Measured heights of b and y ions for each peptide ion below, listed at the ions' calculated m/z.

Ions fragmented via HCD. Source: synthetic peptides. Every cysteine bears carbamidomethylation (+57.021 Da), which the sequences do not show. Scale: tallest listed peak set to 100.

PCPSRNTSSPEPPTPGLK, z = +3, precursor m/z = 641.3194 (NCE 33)
147.113 11 y1
258.091 61 b2
260.197 5 y2
299.642 1 b5^2
306.689 2 y6^2
317.218 5 y3
355.216 32 y7^2
356.663 1 b6^2
407.187 3 b7^2
414.271 74 y4
450.703 4 b8^2
468.263 5 y9^2
494.219 6 b9^2
511.779 1 y10^2
515.319 4 y5
542.746 2 b10^2
598.277 2 b5
607.267 6 b11^2
612.372 19 y6
655.793 2 b12^2
704.320 1 b13^2
709.424 100 y7
740.891 1 y14^2
754.844 2 b14^2
784.407 2 y15^2
813.367 1 b7
831.881 1 b16^2
832.934 94 y16^2
838.467 4 y8
888.423 1 b17^2
900.399 3 b8
912.949 16 y17^2
935.520 13 y9
987.431 14 b9
1022.552 4 y10
1109.584 2 y11
1213.527 14 b11

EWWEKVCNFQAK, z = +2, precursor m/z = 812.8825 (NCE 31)
147.113 26 y1
218.150 46 y2
316.129 100 b2
346.208 18 y3
493.277 19 y4
497.761 24 y8^2
502.208 23 b3
562.282 11 y9^2
566.748 1 b8^2
607.320 20 y5
631.251 14 b4
640.282 2 b9^2
655.322 67 y10^2
704.311 2 b10^2
748.361 27 y11^2
759.346 4 b5
767.350 78 y6
858.414 20 b6
866.419 82 y7
994.514 70 y8
1018.445 5 b7
1123.556 62 y9
1132.488 5 b8
1279.556 7 b9
1309.636 39 y10
1407.615 4 b10
1478.652 2 b11

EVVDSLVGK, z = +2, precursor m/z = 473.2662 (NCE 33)
147.113 70 y1
204.134 100 y2
229.118 24 b2
303.203 58 y3
416.287 14 y4
503.319 37 y5
618.346 64 y6
717.414 31 y7

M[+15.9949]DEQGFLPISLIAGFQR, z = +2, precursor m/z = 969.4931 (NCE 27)
175.119 2 y1
263.070 11 b2
303.178 4 y2
392.112 12 b3
450.246 2 y3
507.267 12 y4
520.171 9 b4
551.324 1 y10^2
577.192 6 b5
578.305 17 y5
607.866 1 y11^2
691.389 10 y6
724.261 12 b6
773.941 1 y14^2
804.473 5 y7
837.345 18 b7
891.505 15 y8
934.398 1 b8
1004.589 2 y9
1047.482 2 b9
1101.641 100 y10
1134.514 1 b10
1214.726 24 y11
1247.598 1 b11
1360.682 1 b12
1361.794 6 y12
1418.815 15 y13
1431.719 1 b13
1488.740 1 b14
1546.874 5 y14
1635.809 1 b15
1675.917 1 y15
1790.944 1 y16

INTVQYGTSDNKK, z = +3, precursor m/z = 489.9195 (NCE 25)
147.113 3 y1
228.134 22 b2
275.208 2 y2
296.158 2 y5^2
329.182 9 b3
346.682 2 y6^2
375.193 4 y7^2
389.251 4 y3
428.250 2 b4
456.725 5 y8^2
504.278 2 y4
520.754 22 y9^2
556.309 3 b5
570.288 22 y10^2
591.310 9 y5
620.812 87 y11^2
661.323 3 b12^2
677.833 100 y12^2
692.357 8 y6
749.379 16 y7
912.442 15 y8
1040.501 10 y9
1139.569 2 y10

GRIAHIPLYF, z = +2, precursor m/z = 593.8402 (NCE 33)
166.086 44 y1
268.159 10 b5^2
324.701 39 b6^2
329.150 28 y2
373.227 44 b7^2
429.769 46 b8^2
511.301 5 b9^2
535.310 51 b5
539.286 18 y4
648.394 100 b6
858.531 17 b8

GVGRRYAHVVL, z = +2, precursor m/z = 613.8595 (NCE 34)
132.102 3 y1
231.170 18 y2
370.220 8 b4
380.714 4 b7^2
449.244 86 b8^2
498.778 100 b9^2
526.321 16 b5
548.312 76 b10^2
689.384 6 b6
701.398 4 y6
760.421 7 b7
857.499 7 y7
897.480 6 b8

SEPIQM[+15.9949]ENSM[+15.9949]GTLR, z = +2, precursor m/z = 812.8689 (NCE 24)
175.119 1 y1
217.082 2 b2
288.203 1 y2
314.135 2 b3
389.251 1 y3
427.219 2 b4
446.272 2 y4
555.277 1 b5
593.308 1 y5
599.763 4 y10^2
656.305 1 y11^2
680.340 2 y6
702.313 1 b6
704.832 100 y12^2
769.353 1 y13^2
794.383 2 y7
831.355 1 b7
923.425 3 y8
945.398 1 b8
1032.430 1 b9
1070.460 5 y9
1179.466 1 b10
1198.519 5 y10
1236.487 1 b11
1311.603 1 y11
1337.535 1 b12
1408.656 1 y12
1450.619 1 b13

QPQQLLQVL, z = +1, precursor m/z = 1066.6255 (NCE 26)
354.177 32 b3
359.229 5 y3
482.236 19 b4
595.320 41 b5
708.404 81 b6
713.456 7 y6
836.462 66 b7
841.514 18 y7
935.531 100 b8
938.567 10 y8